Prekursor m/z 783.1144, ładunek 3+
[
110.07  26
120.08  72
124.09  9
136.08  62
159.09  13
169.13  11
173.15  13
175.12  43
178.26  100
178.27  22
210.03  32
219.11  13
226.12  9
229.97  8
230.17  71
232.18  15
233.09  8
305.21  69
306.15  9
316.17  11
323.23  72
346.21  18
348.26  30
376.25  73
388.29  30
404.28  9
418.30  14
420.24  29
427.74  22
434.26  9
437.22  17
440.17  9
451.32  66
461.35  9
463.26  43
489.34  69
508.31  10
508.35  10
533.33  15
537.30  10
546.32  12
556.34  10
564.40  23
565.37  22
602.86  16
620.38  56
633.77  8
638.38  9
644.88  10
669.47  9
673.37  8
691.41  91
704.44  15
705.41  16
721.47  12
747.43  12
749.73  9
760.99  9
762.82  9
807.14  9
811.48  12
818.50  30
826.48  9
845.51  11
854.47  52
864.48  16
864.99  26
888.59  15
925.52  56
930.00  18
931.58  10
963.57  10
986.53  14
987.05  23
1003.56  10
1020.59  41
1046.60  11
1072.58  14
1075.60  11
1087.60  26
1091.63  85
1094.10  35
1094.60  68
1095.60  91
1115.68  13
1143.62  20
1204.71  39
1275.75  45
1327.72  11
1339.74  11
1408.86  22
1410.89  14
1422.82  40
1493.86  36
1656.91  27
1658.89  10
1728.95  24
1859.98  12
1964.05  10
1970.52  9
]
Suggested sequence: (+304.21)-ALMAYAFALAGNQNK(+304.21)R
Assignment confidence: very high
Mods: a TMTpro tag on the N-terminus and a TMTpro tag on K15
Precursor mass error: +3.7 ppm
Matched intensity: 48%
Protein: Murinoglobulin-1 (Mug1, P28665)
Residues: 1150-1165
Species: Mus musculus
Residues the ladder does not order: N12-Q13, N14-K15
Labelled peaks:
* 175.12 = y1
* 721.47 = y3
* 963.57 = y5
* 1020.59 = y6
* 1091.63 = y7
* 546.32 = y7(2+)
* 1204.71 = y8
* 602.86 = y8(2+)
* 1275.75 = y9
* 638.38 = y9(2+)
* 1422.82 = y10
* 1493.86 = y11
* 747.43 = y11(2+)
* 1656.91 = y12
* 864.48 = y13(2+)
* 930.00 = y14(2+)
* 986.53 = y15(2+)
* 376.25 = b1
* 489.34 = b2
* 620.38 = b3
* 691.41 = b4
* 854.47 = b5
* 925.52 = b6
* 1072.58 = b7
* 1143.62 = b8
* 704.44 = y3-17
* 1003.56 = y6-17
* 348.26 = a1
* 461.35 = a2
* 826.48 = a5
* 219.11 = int AF
* 306.15 = int AYA
* 316.17 = int LMA
* 120.08 = imm F
* 136.08 = imm Y
* 305.21 = cleaved tag
* 864.99 = y13(2+) 13C

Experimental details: Sample: Mus musculus. The sample: material: heart. Proteins were cut into peptides with trypsin. The spectra come from Orbitrap Fusion Lumos, and fragmentation was by HCD.